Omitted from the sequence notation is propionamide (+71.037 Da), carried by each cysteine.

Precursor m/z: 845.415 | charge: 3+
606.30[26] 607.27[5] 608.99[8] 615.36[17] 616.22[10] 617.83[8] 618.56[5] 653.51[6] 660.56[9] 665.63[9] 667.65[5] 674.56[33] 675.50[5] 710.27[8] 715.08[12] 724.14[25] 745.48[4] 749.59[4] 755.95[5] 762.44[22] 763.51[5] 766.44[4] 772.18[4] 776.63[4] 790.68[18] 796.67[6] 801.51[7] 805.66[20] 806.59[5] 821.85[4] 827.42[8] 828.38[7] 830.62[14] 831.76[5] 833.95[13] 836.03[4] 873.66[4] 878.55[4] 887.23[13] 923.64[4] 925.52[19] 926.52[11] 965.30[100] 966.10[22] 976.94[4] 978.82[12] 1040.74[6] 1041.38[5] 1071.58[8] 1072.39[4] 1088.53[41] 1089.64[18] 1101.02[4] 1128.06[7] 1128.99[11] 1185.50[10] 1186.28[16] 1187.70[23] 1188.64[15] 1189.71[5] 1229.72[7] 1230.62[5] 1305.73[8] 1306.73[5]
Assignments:
m/z 606.30: y5
m/z 607.27: y5 isotope
m/z 608.99: b11-H2O++
m/z 617.83: b11++
m/z 665.63: b12-H2O++
m/z 674.56: b12++
m/z 715.08: y11++ or b13-H2O++
m/z 724.14: b13++
m/z 762.44: y6
m/z 763.51: y6 isotope
m/z 790.68: b20+++
m/z 805.66: b14++
m/z 887.23: b15++
m/z 925.52: y7
m/z 926.52: y7 isotope
m/z 965.30: b16++
m/z 1088.53: y8
m/z 1089.64: y8 isotope
m/z 1185.50: b20++
m/z 1187.70: y9
m/z 1188.64: y9 isotope
Top hit: VPFKFDDLGSQIVYYRPDNNF
Match confidence: 90%
Modifications: none
Molecular formula: C119H168N28O34
Theoretical neutral mass: 2533.2278 Da
Share of listed intensity explained: 59%
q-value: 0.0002
Residues the ladder does not order: V1-Q11, P17-N20

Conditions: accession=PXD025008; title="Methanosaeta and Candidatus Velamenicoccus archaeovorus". Recorded for this sample: run type: fraction series; organism: Methanosaeta and Candidatus Velamenicoccus archaeovorus (enrichment culture); material: cells; medium: methanogenic medium with limonene as carbon source; extract: 10 000 S pellet (10kS cells); fraction: gel slice 02. For digestion, trypsin was used. Spectra were recorded on LTQ Orbitrap Velos using CID fragmentation. Fragment masses are of low resolution, good to about 0.5 m/z.